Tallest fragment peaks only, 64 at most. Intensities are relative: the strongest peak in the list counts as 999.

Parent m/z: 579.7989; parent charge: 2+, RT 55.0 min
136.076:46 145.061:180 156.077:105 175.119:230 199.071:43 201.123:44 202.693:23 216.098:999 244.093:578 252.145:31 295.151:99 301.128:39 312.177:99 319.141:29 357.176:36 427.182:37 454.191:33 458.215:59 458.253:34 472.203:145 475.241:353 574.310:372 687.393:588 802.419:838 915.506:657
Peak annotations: 136.076: immonium Y; 145.061: a1; 175.119: y1; 216.098: a2; 244.093: b2; 295.151: y2-NH3; 301.128: internal YH; 312.177: y2; 357.176: b3; 454.191: b4-H2O; 458.215: y3-NH3; 458.253: y7++; 472.203: b4; 475.241: y3; 574.310: y4; 687.393: y5; 802.419: y6; 915.506: y7
Possible peptides:
* [+57.0215]-DALDIVYHR, weak
* D[+57.0215]ALDIVYHR, very weak
The site of the modification is ambiguous.

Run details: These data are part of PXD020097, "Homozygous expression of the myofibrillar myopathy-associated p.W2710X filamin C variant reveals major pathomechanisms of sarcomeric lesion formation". The origin of the sample is Mus musculus. Sample conditions: material: soleus muscle fiber sarcoplasm, laser-microdissected; extract: tryptic digest. Protease used: trypsin. MS used: Q Exactive.